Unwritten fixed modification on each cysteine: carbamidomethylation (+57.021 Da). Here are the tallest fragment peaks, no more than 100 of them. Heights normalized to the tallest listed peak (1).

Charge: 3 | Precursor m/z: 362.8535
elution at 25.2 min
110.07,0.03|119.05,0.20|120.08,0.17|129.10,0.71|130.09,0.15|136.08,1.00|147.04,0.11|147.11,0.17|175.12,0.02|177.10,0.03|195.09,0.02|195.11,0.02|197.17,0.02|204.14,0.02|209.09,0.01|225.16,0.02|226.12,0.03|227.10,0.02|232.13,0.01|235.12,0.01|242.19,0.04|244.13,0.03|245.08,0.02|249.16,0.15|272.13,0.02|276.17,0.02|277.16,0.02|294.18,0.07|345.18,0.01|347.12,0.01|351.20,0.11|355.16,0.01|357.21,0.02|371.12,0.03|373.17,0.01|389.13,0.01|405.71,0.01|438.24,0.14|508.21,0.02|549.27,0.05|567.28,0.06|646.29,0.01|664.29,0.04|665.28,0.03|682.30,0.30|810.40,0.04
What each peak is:
imm(F): 120.08
y1-H2O+: 129.10
y1-NH3+: 130.09
imm(Y): 136.08
y1+: 147.11
internal LK: 242.19
internal KD: 244.13
internal DE: 245.08
a2+: 249.16
y2-H2O+: 276.17
b2+: 277.16
y2+: 294.18
y3+: 351.20
internal KDE-H2O: 355.16
internal LKD: 357.21
internal KDE: 373.17
y7++: 405.71
y4+: 438.24
y5-H2O+: 549.27
y5+: 567.28
y6-H2O+: 664.29
y6-NH3+: 665.28
y6+: 682.30
y7+: 810.40
Leading candidate: YLKDESGFK
Assignment confidence: 99%
Calculated monoisotopic mass: 1085.5393 Da | Precursor error: -0.6 ppm | Share of listed intensity explained: 83% | Protein: Cell division cycle protein 16 homolog (CDC16, Q13042) | Protein's organism: Homo sapiens | Measured neutral mass: 1085.539 Da | Order not fixed by the main ion series: Y1-L2

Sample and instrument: Organism(s): Homo sapiens. The digesting enzyme was trypsin. MS/MS fragmentation: HCD.